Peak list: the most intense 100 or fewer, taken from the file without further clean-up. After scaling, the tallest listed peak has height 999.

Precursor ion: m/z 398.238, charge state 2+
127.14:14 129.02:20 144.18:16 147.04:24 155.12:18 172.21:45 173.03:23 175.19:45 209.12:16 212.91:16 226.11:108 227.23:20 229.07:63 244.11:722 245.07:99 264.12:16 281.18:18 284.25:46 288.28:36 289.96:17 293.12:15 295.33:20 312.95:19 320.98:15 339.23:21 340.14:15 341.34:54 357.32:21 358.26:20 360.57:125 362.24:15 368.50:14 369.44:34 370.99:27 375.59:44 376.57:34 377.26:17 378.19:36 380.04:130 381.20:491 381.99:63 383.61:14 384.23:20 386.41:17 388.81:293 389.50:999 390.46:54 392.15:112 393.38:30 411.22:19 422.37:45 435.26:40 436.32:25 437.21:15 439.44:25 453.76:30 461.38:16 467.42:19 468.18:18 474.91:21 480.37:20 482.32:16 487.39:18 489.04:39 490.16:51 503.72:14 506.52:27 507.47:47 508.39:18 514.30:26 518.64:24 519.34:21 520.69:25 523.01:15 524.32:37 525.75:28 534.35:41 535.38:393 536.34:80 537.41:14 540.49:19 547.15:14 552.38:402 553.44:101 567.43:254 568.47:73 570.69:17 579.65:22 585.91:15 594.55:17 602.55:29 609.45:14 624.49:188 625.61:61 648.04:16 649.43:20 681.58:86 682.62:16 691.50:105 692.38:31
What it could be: {"NGGPLIPK": "95%"}
Modified residues: none
Formula: C36H62N10O10
Calculated mass: 794.4650 Da
Matched intensity: 54%
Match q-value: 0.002
Protein: Sentrin-specific protease 5 (SENP5, Q96HI0)
Location: 208-215
Observed mass: 794.461 Da
Residues whose order the peaks leave open: P4-L5
Fragment ions: 147.04 [y1]; 172.21 [b2]; 226.11 [y2-H2O]; 229.07 [b3]; 244.11 [y2]; 357.32 [y3]; 389.50 [precursor-H2O^2+]; 534.35 [b6-H2O]; 535.38 [b6-NH3]; 536.34 [b6-NH3 isotope]; 552.38 [b6]; 553.44 [b6 isotope]; 567.43 [y5]; 568.47 [y5 isotope]; 624.49 [y6]; 625.61 [y6 isotope]; 649.43 [b7]; 681.58 [y7]; 682.62 [y7 isotope]

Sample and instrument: organism=Homo sapiens. Proteins were proteolysed with trypsin. The spectra come from LTQ Orbitrap Velos, and fragmentation was by CID. Low-resolution MS/MS; allow 0.5 m/z on fragment masses.